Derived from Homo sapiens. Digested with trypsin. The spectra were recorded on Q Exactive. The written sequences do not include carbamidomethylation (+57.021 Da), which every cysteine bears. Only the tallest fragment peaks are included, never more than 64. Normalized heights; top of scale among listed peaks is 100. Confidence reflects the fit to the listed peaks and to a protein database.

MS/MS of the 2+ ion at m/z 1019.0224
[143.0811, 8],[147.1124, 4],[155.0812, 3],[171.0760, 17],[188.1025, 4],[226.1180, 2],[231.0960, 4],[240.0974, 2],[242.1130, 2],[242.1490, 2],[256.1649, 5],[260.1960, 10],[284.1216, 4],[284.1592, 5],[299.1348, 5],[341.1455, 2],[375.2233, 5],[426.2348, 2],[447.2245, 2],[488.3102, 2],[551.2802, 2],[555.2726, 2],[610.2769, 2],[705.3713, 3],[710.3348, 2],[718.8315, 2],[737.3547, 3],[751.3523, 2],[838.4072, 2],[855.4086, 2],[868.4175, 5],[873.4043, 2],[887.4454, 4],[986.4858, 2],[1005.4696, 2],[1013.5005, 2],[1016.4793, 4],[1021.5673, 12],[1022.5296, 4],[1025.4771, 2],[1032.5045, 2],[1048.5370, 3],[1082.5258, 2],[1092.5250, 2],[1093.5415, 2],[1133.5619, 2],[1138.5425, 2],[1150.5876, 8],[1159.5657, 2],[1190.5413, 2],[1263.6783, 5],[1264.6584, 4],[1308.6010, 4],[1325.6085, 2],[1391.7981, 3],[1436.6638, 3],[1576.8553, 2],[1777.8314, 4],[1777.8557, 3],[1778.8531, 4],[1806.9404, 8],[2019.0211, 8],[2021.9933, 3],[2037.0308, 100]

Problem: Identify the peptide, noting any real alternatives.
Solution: TETEGQKLEYEQLLDIK (0.99)

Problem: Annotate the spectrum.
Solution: y_1 at 147.1124 | b_2 at 231.0960 | y_2 at 260.1960 | y_3 at 375.2233 | y_4 at 488.3102 | b_12++ at 718.8315 | b_8 at 887.4454 | b_9 at 1016.4793 | y_8 at 1021.5673 | y_9-NH3 at 1133.5619 | y_9 at 1150.5876 | y_10 at 1263.6783 | b_11 at 1308.6010 | y_11 at 1391.7981 | b_12 at 1436.6638 | y_13 at 1576.8553 | b_15 at 1777.8557 | b_15 M+1 at 1778.8531 | y_15 at 1806.9404 | p at 2037.0308